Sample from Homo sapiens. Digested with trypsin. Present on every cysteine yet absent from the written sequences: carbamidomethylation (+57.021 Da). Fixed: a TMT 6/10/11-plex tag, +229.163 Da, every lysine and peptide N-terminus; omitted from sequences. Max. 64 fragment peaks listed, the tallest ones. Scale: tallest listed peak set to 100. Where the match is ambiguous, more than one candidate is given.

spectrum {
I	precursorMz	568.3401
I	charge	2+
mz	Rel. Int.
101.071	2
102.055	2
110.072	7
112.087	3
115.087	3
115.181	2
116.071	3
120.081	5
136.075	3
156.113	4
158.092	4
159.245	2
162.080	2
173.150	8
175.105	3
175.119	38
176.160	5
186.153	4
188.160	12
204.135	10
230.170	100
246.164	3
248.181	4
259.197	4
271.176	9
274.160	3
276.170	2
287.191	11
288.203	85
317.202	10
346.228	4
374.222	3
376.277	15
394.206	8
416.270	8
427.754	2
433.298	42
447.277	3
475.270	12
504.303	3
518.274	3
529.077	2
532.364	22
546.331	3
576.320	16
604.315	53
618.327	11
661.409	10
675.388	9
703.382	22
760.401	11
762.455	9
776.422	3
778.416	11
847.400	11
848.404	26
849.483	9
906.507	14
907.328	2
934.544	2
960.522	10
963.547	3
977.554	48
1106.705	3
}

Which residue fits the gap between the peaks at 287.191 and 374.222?
Observed 87.031, residue mass 87.032, matched to serine (S).

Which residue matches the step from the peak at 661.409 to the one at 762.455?
Here the gap is 101.046, a match for threonine (T) with its residue mass of 101.048.

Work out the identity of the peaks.
376.277,y1
433.298,y2
532.364,y3
661.409,y4
762.455,y5
849.483,y6
287.191,b1
374.222,b2
475.270,b3
604.315,b4
703.382,b5
760.401,b6
416.270,y2-NH3
259.197,a1
346.228,a2
447.277,a3
576.320,a4
675.388,a5
102.055,E immonium
230.170,tag ion

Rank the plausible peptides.
GSTEVGK (99%)

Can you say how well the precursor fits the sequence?
Theory gives m/z 568.3398; the error is then +0.5 ppm.